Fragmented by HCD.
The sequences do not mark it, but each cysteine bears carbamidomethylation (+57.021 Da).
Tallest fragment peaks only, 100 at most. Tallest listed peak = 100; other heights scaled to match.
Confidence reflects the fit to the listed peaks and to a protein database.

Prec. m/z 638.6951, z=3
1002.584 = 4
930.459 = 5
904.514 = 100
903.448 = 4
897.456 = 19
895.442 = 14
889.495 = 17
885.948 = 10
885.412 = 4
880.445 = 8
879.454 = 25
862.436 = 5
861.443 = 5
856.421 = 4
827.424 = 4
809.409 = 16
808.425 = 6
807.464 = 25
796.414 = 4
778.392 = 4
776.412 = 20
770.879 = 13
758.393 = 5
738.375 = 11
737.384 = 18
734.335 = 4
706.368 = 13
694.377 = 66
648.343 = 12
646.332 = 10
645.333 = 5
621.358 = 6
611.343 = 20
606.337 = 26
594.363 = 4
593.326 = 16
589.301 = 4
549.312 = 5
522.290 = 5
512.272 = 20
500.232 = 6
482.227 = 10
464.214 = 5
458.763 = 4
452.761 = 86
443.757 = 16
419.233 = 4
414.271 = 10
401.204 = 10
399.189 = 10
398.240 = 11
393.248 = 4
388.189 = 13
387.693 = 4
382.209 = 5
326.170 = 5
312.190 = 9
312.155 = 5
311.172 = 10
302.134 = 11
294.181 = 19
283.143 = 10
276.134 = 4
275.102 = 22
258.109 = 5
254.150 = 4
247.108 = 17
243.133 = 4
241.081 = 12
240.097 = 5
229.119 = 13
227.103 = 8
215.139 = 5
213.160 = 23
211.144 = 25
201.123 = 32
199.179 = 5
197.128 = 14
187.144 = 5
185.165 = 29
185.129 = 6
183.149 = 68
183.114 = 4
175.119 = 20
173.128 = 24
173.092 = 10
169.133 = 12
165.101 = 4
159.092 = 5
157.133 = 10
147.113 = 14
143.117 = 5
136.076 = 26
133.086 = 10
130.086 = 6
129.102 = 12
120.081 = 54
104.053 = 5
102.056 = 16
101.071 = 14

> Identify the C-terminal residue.
Lysine, written K.

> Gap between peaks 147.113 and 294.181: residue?
The residue mass of phenylalanine (F) is 147.068, which matches the gap of 147.068.

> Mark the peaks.
y1 at 147.113; y2 at 294.181; y3 at 393.248; y3++ at 197.128; y4 at 522.290; y5 at 593.326; y6 at 694.377; y7 at 807.464; y8 at 904.514; y8++ at 452.761; b2 at 213.160; b4 at 398.240; b6 at 594.363; b8 at 796.414; b9 at 897.456; y1-H2O at 129.102; y1-NH3 at 130.086; y8-H2O++ at 443.757; b9-H2O at 879.454; b9-NH3 at 880.445; a2 at 185.165; int VN(deam)S at 302.134; int NPV at 311.172; int PVN(deam) at 312.155; int TIP at 312.190; int ANPV at 382.209; int PVN(deam)S at 399.189; int TAEV at 401.204; int PVN(deam)ST at 500.232; int PITAE at 512.272; int PITAEV at 611.343; imm(E) at 102.056; imm(F) at 120.081

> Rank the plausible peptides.
VIANPVN(deam)STIPITAEVFK
How sure: 95%